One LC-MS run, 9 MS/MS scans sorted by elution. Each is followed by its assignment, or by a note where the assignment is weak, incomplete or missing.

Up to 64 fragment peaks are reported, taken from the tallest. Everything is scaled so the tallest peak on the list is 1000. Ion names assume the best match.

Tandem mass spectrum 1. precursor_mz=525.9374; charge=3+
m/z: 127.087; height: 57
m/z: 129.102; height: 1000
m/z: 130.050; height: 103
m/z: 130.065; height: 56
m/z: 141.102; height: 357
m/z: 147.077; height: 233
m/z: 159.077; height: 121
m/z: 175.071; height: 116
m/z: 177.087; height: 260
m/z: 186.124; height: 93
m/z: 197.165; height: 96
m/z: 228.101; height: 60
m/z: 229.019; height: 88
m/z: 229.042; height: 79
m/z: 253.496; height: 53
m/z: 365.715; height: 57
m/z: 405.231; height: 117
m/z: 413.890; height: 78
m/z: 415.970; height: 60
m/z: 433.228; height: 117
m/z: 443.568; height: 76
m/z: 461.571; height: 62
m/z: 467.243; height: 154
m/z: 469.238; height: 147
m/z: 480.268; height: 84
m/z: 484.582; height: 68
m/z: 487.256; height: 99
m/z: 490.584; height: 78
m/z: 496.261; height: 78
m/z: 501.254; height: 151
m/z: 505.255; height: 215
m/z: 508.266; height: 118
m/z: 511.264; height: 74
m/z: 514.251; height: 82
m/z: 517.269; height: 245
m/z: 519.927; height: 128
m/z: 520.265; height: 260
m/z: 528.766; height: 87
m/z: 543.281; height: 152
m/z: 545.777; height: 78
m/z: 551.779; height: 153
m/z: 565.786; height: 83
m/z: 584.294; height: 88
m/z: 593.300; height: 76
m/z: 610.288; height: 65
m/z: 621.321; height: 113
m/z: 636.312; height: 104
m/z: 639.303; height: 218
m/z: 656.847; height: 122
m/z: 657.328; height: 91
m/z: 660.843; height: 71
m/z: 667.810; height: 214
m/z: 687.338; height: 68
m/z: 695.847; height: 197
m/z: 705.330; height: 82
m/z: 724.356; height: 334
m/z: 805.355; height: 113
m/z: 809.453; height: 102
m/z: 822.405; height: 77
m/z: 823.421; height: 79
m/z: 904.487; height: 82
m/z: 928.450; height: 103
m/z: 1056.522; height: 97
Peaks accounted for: y2-H2O = 159.077 | y2 = 177.087 | y10-H2O++ = 508.266 | y10++ = 517.269 | parent-H2O+++ = 519.927 | y6 = 520.265 | b8++ = 528.766 | b4 = 543.281 | y11++ = 610.288 | b10++ = 621.321 | b11++ = 656.847 | y12++ = 667.810 | y13++ = 724.356 | b8 = 1056.522
Likeliest peptide: KLDE[Carbamidomethyl]LRDEGKASSA (25%) / KLDELRDE[Carbamidomethyl]GKASSA (15%) / KLDELRD[Carbamidomethyl]EGKASSA (10%) / KLD[Carbamidomethyl]ELRDEGKASSA (10%) / something unlisted (40%)
Too few site-determining ions to place the modification firmly.

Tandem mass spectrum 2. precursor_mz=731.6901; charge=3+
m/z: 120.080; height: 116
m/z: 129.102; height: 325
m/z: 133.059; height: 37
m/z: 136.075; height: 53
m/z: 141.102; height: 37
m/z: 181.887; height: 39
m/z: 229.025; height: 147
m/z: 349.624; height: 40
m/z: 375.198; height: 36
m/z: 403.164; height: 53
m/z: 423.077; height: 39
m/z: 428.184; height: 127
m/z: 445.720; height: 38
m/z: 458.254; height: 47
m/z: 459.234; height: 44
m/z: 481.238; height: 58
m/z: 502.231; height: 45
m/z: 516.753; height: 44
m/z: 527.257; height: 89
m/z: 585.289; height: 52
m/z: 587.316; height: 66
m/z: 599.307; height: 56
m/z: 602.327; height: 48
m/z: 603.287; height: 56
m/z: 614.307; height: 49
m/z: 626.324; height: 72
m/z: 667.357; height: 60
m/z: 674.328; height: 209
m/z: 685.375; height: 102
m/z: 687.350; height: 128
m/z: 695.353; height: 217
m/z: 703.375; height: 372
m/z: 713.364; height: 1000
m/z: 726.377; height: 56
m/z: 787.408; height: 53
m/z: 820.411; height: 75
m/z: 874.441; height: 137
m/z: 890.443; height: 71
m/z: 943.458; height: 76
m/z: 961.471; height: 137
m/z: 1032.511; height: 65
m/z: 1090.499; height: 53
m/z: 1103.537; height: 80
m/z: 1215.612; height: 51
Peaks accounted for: imm(F) = 120.080 | imm(Y) = 136.075 | b3-H2O = 375.198 | y4 = 428.184 | b9++ = 445.720 | b10++ = 481.238 | b11++ = 516.753 | y5 = 527.257 | y6 = 674.328 | y7 = 787.408 | y8 = 874.441 | b9 = 890.443 | b10-H2O = 943.458 | b10 = 961.471 | b11 = 1032.511 | y10 = 1090.499 | b12 = 1103.537
Likeliest peptide: KYTPSGQAGAAASESLFVSNHA (90%)
Protein match: Fructose-bisphosphate aldolase A (ALDOA, P04075)
Cleavage: one end was not made by the enzyme

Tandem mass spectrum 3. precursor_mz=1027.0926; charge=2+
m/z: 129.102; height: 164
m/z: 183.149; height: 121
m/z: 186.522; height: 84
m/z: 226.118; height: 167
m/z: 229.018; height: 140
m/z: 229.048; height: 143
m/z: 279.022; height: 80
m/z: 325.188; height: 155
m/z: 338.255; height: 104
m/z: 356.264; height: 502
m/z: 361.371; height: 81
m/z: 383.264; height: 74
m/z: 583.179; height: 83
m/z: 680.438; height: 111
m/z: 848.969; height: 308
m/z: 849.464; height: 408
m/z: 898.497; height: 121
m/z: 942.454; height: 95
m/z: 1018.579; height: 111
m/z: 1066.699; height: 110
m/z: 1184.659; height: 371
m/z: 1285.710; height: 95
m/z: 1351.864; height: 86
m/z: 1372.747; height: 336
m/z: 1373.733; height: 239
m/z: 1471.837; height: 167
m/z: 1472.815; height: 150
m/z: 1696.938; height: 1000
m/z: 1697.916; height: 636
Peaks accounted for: internal PQ = 226.118 | internal VPQ = 325.188 | b3-H2O = 338.255 | b3 = 356.264 | b6 = 680.438 | y16++ = 848.969 | y16++ 13C = 849.464 | y17++ = 898.497 | y11 = 1184.659 | y12 = 1285.710 | y13 = 1372.747 | y14 = 1471.837 | y16 = 1696.938
Likeliest peptide: KKVPQVSTPTLVEVSRNLG at M+1 (90%)
Protein match: Albumin (ALB, P02768)

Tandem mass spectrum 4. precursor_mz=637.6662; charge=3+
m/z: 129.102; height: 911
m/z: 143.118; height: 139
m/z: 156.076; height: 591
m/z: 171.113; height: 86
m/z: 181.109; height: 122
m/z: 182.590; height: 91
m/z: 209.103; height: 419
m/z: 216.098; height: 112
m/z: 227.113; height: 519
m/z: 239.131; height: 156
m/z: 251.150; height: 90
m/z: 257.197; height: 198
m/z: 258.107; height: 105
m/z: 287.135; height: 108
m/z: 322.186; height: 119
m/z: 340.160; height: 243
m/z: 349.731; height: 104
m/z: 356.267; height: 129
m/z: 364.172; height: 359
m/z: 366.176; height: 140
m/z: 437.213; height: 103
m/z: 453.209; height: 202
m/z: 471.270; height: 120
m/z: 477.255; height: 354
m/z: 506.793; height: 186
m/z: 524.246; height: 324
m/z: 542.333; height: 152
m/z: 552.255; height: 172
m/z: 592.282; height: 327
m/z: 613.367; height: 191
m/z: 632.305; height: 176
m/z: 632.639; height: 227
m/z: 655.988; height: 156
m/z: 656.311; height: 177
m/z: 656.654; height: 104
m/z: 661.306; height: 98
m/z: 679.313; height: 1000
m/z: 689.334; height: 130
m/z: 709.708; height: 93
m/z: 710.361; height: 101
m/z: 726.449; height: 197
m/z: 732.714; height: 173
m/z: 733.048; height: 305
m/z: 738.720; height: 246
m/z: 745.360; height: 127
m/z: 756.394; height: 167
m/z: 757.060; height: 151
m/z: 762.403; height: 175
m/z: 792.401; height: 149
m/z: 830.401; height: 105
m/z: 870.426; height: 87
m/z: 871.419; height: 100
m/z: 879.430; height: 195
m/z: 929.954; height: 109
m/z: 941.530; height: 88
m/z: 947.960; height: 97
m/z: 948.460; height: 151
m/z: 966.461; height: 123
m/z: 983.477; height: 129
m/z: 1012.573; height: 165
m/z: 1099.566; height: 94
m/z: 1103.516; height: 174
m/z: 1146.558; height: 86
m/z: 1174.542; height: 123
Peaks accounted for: b2++ = 129.102 | b2 = 257.197 | b3 = 356.267 | b9++ = 471.270 | b10++ = 506.793 | b5 = 542.333 | b6 = 613.367 | b7 = 726.449 | b9 = 941.530 | b10 = 1012.573
Likeliest peptide: KKVADALTNAVAHVDDM[Oxidation]P (55%) / KKVADALTNAVAHVDDMP[Oxidation] (5%) / something unlisted (40%)
Too few site-determining ions to place the modification firmly.

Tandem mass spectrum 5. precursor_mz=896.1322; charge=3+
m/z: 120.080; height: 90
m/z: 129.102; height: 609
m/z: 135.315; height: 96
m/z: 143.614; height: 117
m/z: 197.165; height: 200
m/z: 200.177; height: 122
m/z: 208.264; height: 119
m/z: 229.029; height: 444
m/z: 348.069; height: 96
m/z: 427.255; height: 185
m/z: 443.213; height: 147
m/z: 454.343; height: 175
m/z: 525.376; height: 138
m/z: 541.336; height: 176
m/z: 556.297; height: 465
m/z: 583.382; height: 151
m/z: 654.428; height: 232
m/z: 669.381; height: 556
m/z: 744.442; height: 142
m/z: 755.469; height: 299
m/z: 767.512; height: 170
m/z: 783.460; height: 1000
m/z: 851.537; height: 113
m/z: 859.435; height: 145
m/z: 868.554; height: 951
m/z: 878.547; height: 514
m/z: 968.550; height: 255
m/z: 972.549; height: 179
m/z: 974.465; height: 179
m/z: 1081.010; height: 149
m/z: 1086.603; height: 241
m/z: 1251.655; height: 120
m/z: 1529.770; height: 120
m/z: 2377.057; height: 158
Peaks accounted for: a2 = 200.177 | b8++ = 427.255 | b5 = 525.376 | y6 = 744.442 | y15++ = 859.435 | b9 = 968.550 | y8 = 972.549 | y17++ = 974.465 | y19++ = 1081.010 | y9 = 1086.603 | b12 = 1251.655
Likeliest peptide: KVIAINVDDPDAANYNDINDVKRL at M+1 (90%)
Protein match: Inorganic pyrophosphatase (PPA1, Q15181)

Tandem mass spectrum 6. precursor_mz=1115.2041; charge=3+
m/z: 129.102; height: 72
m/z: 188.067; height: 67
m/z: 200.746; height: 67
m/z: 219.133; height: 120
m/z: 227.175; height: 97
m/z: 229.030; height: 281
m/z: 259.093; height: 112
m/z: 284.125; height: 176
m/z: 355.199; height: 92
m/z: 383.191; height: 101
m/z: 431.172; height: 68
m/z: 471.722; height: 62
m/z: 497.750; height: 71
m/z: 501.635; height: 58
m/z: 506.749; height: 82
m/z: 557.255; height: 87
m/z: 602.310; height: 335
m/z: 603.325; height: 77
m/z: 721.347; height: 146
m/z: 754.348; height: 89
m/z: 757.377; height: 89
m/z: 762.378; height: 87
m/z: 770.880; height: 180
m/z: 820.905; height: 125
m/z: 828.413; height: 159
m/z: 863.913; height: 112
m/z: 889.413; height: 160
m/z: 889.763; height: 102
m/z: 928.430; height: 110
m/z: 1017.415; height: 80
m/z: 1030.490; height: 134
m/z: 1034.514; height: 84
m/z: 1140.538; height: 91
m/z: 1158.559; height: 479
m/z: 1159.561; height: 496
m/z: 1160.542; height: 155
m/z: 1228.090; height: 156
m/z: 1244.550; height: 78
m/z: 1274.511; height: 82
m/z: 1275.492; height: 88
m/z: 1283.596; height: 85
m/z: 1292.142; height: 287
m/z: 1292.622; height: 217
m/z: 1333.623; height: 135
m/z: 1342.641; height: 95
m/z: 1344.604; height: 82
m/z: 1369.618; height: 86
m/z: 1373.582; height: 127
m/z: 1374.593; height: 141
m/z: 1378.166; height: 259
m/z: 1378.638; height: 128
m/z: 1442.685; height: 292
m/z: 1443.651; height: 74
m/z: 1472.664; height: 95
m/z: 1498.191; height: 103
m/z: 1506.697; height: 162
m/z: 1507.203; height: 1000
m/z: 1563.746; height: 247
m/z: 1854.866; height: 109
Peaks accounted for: y2 = 219.133 | internal PEG = 284.125 | b4-NH3 = 355.199 | internal PEGV = 383.191 | b10-H2O++ = 506.749 | internal PETTQ = 557.255 | b6 = 602.310 | b14++ = 721.347 | y7 = 762.378 | b15++ = 770.880 | b8 = 828.413 | b10 = 1030.490 | b11-H2O = 1140.538 | b11 = 1158.559 | b11 13C = 1159.561 | b25-NH3++ = 1333.623 | y13-H2O = 1472.664 | b28-NH3++ = 1498.191 | b28++ = 1506.697 | y29-H2O++ = 1563.746
Likeliest peptide: KAATTEPETTQPEGVVVN[Deamidated]GREEEQTAEEILS (85%) / something unlisted (15%)
Protein match: Beta-adducin (ADD2, P35612)

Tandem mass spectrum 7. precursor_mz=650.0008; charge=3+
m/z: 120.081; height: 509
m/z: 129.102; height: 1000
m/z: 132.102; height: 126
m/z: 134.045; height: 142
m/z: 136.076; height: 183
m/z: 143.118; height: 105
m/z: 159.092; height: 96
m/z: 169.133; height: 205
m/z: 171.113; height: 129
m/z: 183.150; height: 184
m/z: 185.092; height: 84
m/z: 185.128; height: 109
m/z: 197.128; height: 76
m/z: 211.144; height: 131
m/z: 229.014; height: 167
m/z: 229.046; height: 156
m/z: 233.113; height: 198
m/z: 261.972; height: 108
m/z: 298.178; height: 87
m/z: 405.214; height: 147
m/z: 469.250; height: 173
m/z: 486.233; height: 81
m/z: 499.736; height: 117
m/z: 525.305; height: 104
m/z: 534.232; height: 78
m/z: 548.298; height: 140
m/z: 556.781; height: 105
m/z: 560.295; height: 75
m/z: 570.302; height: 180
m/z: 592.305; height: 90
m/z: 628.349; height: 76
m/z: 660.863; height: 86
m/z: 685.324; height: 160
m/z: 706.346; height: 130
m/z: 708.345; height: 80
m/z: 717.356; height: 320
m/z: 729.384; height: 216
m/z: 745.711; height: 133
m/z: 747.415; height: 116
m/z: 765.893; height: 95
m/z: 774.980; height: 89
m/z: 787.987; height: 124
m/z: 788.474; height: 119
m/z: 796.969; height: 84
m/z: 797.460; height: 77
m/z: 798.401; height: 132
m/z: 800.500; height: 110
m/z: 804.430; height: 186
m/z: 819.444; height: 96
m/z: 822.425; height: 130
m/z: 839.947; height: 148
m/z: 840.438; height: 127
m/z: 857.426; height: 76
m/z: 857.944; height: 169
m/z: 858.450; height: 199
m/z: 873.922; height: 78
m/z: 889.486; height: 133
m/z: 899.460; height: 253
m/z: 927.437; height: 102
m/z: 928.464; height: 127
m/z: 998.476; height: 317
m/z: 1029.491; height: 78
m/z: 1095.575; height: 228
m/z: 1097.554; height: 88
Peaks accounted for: imm(F) = 120.081 | y1 = 134.045 | y2 = 233.113 | b3 = 405.214 | internal NQKD = 486.233 | b12-H2O++ = 708.345 | b12++ = 717.356 | b13++ = 765.893 | b7 = 819.444 | b14++ = 822.425 | b15++ = 857.944 | b15++ 13C = 858.450
Likeliest peptide: KEFPGFLENQKDPLAVD at M+1 (99%)
Protein match: Protein S100-A10 (S100A10, P60903)

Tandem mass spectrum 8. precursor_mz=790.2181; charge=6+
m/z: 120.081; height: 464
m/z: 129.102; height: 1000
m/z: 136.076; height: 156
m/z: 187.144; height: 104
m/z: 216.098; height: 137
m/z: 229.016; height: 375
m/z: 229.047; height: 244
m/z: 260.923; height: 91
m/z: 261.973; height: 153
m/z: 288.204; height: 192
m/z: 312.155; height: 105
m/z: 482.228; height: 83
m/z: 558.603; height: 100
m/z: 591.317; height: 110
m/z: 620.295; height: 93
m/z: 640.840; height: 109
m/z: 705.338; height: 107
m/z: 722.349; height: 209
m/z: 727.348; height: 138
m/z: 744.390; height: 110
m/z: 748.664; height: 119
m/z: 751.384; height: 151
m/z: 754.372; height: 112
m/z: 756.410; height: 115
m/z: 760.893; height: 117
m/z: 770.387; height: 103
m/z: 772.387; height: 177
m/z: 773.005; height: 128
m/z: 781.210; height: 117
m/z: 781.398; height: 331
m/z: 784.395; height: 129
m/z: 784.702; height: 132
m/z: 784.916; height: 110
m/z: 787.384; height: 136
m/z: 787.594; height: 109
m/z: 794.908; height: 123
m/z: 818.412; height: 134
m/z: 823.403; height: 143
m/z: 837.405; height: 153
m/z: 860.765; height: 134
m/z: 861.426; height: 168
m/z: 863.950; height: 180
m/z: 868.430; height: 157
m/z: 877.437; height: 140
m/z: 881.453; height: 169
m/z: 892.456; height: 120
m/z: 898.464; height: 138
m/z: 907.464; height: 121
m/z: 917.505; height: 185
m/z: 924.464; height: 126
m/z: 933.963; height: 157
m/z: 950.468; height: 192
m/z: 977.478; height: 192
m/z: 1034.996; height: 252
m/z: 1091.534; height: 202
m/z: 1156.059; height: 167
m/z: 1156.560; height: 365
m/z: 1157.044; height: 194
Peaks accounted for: imm(F) = 120.081 | y2 = 288.204 | y9++ = 591.317 | y10++ = 640.840 | y14-NH3++ = 861.426 | y16++ = 977.478 | y17++ = 1034.996 | y18++ = 1091.534 | y19++ = 1156.059 | b20++ = 1156.560
Likeliest peptide: KEEPPHREVPENETPVDTNLIELDTNDDDIVFEDFARQRL at M+1 (40%) / KEEPPHREVPEN[Deamidated]ETPVDTNLIELDTNDDDIVFEDFARQRL (20%) / something unlisted (40%)
Deamidation and a 13C precursor both add about 1 Da.

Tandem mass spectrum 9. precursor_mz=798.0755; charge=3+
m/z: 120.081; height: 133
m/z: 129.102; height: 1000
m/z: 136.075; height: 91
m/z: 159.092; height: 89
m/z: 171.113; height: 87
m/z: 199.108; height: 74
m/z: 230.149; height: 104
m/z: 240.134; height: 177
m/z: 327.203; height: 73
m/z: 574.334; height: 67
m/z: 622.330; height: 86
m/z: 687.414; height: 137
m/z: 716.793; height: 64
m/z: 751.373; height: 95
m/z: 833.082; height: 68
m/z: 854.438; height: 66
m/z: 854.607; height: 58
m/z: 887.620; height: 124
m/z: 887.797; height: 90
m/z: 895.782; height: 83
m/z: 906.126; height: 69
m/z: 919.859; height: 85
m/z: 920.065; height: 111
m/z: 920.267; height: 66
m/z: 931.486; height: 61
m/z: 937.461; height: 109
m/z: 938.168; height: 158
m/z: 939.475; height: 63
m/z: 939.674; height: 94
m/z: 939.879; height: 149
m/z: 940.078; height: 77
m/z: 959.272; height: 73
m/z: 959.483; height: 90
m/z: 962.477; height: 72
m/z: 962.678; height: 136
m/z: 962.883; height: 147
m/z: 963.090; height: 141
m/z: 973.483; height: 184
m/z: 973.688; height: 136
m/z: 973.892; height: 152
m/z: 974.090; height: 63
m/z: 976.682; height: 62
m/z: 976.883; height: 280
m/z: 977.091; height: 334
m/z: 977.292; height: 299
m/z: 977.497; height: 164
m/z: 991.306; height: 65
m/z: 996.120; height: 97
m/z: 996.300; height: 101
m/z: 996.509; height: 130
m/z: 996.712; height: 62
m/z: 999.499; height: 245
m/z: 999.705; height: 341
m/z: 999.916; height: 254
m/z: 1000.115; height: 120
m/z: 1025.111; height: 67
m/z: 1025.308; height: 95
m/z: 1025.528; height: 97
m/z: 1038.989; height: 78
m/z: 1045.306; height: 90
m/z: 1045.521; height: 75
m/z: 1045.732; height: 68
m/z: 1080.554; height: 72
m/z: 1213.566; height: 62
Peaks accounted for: b2-H2O++ = 120.081 | imm(W) = 159.092 | b2-NH3 = 240.134 | y6 = 622.330 | y7 = 751.373 | y8 = 937.461 | y10 = 1213.566
Likeliest peptide: KQIVWN[Deamidated]GPVGVFEWEAFARGT (55%) / something unlisted (45%)

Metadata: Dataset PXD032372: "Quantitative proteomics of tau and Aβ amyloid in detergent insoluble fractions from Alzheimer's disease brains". The sample material stems from Homo sapiens. Experimental condition: material: frontal cortex; clinical group: Alzheimer's disease. Peptides were produced with Lys-N as the protease. MS instrument: Orbitrap Eclipse | fragmentation: HCD.